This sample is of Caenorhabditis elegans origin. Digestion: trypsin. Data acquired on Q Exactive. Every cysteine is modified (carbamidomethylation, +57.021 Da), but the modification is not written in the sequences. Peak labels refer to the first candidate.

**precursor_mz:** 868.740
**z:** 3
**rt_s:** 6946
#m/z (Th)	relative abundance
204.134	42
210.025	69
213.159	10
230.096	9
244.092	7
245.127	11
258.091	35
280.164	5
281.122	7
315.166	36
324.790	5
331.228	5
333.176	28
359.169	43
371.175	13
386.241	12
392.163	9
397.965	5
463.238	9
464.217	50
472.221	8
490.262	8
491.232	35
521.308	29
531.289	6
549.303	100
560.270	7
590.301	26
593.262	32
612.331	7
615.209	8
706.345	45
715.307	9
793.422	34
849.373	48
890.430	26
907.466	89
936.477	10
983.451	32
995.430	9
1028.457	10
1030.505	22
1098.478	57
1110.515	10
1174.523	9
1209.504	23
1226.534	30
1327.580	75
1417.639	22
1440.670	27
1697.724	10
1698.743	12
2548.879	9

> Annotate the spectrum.
mz,ion
204.134,y2
230.096,int(PC-CO)
244.092,int(QD)
245.127,int(PF)
258.091,int(PC)
315.166,y3-H2O
333.176,y3
359.169,int(PFN)
371.175,int(PCL)
386.241,b4
464.217,y4
472.221,int(PCLT)
521.308,a5
531.289,b5-H2O
549.303,b5
593.262,y5
706.345,y6
715.307,int(PCLTQD)
793.422,b7
849.373,y14^2
890.430,b8-NH3
907.466,b8
983.451,y8
1028.457,y17^2
1098.478,y9
1209.504,y10-NH3
1226.534,y10
1327.580,y11
1440.670,y12

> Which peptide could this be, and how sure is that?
{"SLKGYPFNPCLTQDNYLEMEGK": "99%"}

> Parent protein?
arginine kinase (CELE_F32B5.1, O01854), residues 200 to 221; it is shared, with other genes numbering 1.